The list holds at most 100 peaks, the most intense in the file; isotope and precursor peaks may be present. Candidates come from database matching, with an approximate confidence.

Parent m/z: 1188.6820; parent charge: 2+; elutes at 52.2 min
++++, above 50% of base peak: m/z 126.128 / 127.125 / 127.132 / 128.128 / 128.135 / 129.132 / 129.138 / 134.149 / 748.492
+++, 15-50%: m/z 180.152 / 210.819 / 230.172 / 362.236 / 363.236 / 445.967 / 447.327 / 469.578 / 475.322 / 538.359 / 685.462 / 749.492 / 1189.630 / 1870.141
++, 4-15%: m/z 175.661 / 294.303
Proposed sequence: (tmtpro)-GLPLVDDGGWNTVPISK(tmtpro)
Confidence: 0.90
Alternatives: none close
Mods: a TMTpro tag on the N-terminus and a TMTpro tag on K17
Chemical formula: C96[13C]14H176N22[15N]4O31
Calculated monoisotopic mass: 2375.3346 Da
Error: +6.2 ppm
Bonds covered: 5 of 16
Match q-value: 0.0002
Protein: Eukaryotic translation initiation factor 4 gamma 1 (Eif4g1, Q6NZJ6)
Organism: Mus musculus
Precursor neutral mass: 2375.349 Da
Annotated peaks: 126.128 reporter; 127.125 reporter; 127.132 reporter; 128.128 reporter; 128.135 reporter; 129.132 reporter; 129.138 reporter; 134.149 reporter; 362.236 b1; 363.236 b1 isotope; 447.327 a2; 475.322 b2; 538.359 y2; 685.462 b4; 748.492 y4; 749.492 y4 isotope

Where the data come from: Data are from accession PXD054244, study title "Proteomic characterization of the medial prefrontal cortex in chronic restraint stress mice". The sample was obtained from Mus musculus. Recorded for this sample: material: medial prefrontal cortex. Proteolytic enzyme: trypsin. These spectra were measured on Orbitrap Fusion Lumos.